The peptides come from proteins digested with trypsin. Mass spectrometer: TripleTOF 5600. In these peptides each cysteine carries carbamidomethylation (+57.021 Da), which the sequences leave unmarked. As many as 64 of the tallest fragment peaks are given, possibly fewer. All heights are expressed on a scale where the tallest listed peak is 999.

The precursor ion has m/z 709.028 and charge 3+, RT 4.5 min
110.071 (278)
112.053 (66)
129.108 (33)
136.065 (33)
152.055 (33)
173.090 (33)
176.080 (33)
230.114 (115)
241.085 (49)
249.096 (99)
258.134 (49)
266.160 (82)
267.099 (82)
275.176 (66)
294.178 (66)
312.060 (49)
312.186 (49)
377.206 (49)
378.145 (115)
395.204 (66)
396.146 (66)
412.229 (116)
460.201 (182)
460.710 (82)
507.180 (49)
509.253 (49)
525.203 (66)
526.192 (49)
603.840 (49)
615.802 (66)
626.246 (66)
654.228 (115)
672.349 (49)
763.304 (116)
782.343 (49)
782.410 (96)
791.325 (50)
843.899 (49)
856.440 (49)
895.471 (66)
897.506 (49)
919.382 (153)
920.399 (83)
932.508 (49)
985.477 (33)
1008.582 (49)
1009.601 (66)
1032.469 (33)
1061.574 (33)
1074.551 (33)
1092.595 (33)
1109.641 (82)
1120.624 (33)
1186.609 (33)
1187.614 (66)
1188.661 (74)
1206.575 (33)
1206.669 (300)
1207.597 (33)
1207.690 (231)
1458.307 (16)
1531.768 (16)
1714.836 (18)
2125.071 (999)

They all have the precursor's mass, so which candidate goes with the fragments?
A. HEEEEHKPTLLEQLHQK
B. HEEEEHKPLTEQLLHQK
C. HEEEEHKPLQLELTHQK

Best fit: A
Matched b and y ions stand at 13 for A, 11 for B and 10 for C.

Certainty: 99%
Assignments: imm H 110.071; b2-H2O 249.096; y2 275.176; b3-H2O 378.145; y3-NH3 395.204; b3 396.146; y3 412.229; b7^2 460.201; b4-H2O 507.180; b4 525.203; y10^2 603.840; b10^2 615.802; b5 654.228; y6 782.410; b7 919.382; y8 1008.582; y9-NH3 1092.595; y9 1109.641; y10-H2O 1188.661; y10 1206.669; precursor 2125.071